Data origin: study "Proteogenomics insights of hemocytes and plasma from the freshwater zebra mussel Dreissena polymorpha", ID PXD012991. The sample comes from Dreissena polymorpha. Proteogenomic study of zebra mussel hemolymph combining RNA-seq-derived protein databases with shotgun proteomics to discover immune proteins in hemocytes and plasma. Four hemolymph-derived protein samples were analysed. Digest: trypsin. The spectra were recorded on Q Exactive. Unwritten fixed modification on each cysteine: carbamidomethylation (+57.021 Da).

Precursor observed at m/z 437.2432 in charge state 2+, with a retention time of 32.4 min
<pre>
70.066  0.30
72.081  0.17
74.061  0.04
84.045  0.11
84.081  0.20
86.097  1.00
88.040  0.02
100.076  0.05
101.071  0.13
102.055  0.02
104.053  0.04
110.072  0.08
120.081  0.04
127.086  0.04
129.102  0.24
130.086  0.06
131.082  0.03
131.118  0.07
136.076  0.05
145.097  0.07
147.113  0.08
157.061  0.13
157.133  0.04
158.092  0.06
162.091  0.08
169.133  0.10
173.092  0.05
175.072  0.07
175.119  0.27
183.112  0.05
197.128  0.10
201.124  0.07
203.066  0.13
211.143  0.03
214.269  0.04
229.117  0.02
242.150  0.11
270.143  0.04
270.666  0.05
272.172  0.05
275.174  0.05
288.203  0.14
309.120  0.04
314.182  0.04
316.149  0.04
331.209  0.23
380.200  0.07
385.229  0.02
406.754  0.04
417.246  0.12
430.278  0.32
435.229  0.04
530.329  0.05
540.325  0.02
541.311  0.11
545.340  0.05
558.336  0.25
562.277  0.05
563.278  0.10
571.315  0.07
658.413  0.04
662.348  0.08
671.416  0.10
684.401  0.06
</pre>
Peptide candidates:
#1 SDLQVGVR | 0.99
Modifications: none; Chemical formula: C36H64N12O13; Theoretical neutral mass: 872.4716 Da; Precursor mass error: +0.3 ppm; Share of listed intensity explained: 50%; Bond coverage: 5 of 7; Protein: Formimidoyltransferase-cyclodeaminase (DPMN_065497, A0A9D3YTN5); Organism: Dreissena polymorpha; Neutral mass: 872.472 Da; Order not fixed by the main ion series: S1-D2, G6-V7
Fragment matches: 175.119 = y1, 331.209 = y3, 430.278 = y4, 558.336 = y5, 671.416 = y6, 203.066 = b2, 316.149 = b3, 158.092 = y1-NH3, 314.182 = y3-NH3, 541.311 = y5-NH3, 175.072 = a2, 201.124 = internal DL-CO, 229.117 = internal DL, 242.150 = internal LQ, 72.081 = imm. V, 84.045 = imm. Q-NH3, 86.097 = imm. L/I, 88.040 = imm. D, 101.071 = imm. Q